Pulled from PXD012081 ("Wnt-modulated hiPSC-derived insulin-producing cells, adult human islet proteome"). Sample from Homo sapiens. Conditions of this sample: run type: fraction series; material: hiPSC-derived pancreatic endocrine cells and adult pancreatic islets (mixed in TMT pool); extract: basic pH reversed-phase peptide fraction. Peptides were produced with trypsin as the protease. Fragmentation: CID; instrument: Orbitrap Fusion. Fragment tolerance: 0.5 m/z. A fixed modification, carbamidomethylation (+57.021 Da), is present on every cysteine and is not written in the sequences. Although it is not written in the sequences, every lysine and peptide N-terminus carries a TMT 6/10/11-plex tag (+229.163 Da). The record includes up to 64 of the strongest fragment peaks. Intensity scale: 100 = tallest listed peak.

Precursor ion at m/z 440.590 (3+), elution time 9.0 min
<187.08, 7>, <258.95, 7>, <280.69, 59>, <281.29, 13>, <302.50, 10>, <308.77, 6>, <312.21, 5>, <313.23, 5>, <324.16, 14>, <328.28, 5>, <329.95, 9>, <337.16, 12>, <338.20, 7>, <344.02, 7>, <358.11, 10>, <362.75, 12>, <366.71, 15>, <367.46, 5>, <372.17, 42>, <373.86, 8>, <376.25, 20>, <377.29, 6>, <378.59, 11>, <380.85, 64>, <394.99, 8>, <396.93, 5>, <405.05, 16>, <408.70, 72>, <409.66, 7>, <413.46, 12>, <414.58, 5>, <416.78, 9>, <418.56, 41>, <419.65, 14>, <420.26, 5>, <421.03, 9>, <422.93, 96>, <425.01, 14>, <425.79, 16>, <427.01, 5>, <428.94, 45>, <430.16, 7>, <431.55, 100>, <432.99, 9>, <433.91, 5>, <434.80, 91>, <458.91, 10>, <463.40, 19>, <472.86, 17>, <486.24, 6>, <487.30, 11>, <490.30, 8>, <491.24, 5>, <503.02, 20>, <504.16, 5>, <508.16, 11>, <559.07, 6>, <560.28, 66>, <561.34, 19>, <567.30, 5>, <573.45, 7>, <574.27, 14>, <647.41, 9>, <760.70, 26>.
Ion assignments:
y3 2+ or b3 2+: 280.69
y4 2+: 324.16
b4 2+: 337.16
y1: 376.25
y1 isotope: 377.29
y5 2+ or b5 2+: 380.85
b6 2+: 428.94
parent-H2O 3+: 434.80
y2: 463.40
b7 2+: 472.86
y3 or b3: 560.28
y4: 647.41
Proposed sequence: DQSLSPSK
Assignment confidence: almost certain
Other possibilities: none found
PTMs: only the fixed ones
Formula: C51[13C]8H100N12[15N]2O19
Calculated monoisotopic mass: 1318.7498 Da
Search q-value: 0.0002
Source protein: Membrane-associated guanylate kinase, WW and PDZ domain-containing protein 3 (MAGI3, Q5TCQ9)